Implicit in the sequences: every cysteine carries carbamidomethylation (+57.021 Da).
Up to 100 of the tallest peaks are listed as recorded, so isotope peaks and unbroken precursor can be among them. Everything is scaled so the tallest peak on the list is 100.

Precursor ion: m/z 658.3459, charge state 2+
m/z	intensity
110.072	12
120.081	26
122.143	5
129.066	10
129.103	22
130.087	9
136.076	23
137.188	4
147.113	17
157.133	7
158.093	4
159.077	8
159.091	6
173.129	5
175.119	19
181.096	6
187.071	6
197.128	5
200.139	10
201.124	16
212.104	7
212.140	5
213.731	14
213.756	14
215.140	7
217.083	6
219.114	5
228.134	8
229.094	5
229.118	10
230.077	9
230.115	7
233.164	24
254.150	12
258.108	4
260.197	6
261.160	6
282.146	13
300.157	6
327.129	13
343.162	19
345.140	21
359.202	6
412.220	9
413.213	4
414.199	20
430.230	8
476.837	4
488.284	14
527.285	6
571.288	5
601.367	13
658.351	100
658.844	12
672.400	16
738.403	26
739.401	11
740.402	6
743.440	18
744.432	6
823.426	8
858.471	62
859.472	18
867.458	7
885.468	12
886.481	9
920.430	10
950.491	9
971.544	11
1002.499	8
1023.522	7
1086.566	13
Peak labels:
y1 147.113
y2 260.197
y4 488.284
y5 601.367
y6 672.400
y7 743.440
y8 858.471
y9 971.544
y10 1086.566
b2 129.066
b3 230.115
b4 345.140
y1-H2O 129.103
y1-NH3 130.087
b3-H2O 212.104
b4-H2O 327.129
precursor^2 658.351
int(DAA) 258.108
int(IDA) 300.157
int(AINN) 413.213
y8 iso1 859.472
Top candidate: AGTDIDAAINNLK
Match confidence: firm
Elemental formula: C55H94N16O21; Calculated mass: 1314.6779 Da; Mass error: -0.5 ppm; Share of listed intensity explained: 44%; Bonds covered: 10 of 12; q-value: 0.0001; Protein: Uncharacterized protein LOC101886059 (si:ch211-271e10.2, A0A8M1P9Z6); Residues: 46-58; Order not fixed by the main ion series: A1-G2

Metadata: This sample is of Danio rerio origin. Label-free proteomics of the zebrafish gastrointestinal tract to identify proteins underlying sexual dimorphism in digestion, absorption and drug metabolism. Conditions of this sample: material: gastrointestinal tract. Digestion enzyme: trypsin. Instrument = Q Exactive HF; fragmentation = HCD.